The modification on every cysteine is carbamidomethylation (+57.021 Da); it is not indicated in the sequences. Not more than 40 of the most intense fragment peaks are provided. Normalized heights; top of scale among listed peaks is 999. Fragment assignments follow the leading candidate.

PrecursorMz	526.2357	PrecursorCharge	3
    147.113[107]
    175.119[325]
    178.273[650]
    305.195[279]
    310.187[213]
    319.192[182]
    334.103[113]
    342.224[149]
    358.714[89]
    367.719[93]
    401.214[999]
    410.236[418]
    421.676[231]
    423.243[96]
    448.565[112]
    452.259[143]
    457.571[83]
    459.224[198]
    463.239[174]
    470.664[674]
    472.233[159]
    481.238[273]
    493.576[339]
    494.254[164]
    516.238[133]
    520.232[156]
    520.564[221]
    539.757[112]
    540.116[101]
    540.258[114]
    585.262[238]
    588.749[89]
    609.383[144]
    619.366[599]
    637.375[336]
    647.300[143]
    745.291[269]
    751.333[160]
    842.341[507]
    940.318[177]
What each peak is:
* 175.12 = y1
* 401.21 = y3
* 516.24 = y4
* 940.32 = y7
* 470.66 = y7++
* 342.22 = b3
* 637.38 = b6
* 319.19 = b6++
* 367.72 = b7++
* 588.75 = b10++
* 585.26 = y5-H3PO4
* 745.29 = y6-H3PO4
* 842.34 = y7-H3PO4
* 421.68 = y7-H3PO4++
* 647.30 = y11-H3PO4++
* 751.33 = y12-H2O++
* 619.37 = b6-H2O
* 310.19 = b6-H2O++
* 358.71 = b7-H2O++
* 539.76 = b10-H3PO4++
* 609.38 = a6
* 493.58 = precursor-H3PO4+++
* 520.23 = precursor-H2O+++
* 520.56 = precursor-NH3+++
* 452.26 = RPPT internal
* 540.12 = PCS(ph)D internal
* 540.26 = b10-H3PO4++ isotope
Peptide matches:
- GKRPPTPCS(ph)DPER: near certain
Molecular formula: C61H102N21O24PS; Theoretical neutral mass: 1575.6865 Da; Error: -0.8 ppm; Explained intensity: 71%; Bonds covered: 6 of 12

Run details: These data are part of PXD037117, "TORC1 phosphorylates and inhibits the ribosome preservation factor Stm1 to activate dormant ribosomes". Species in the dataset: Saccharomyces cerevisiae and Homo sapiens. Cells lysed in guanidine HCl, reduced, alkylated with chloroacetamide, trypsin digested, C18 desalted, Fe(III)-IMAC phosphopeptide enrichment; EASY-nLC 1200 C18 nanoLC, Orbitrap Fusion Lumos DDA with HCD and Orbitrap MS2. Sample conditions: extract: phosphopeptides (Fe(III)-IMAC enrichment). Mass spectrometer: Orbitrap Fusion Lumos.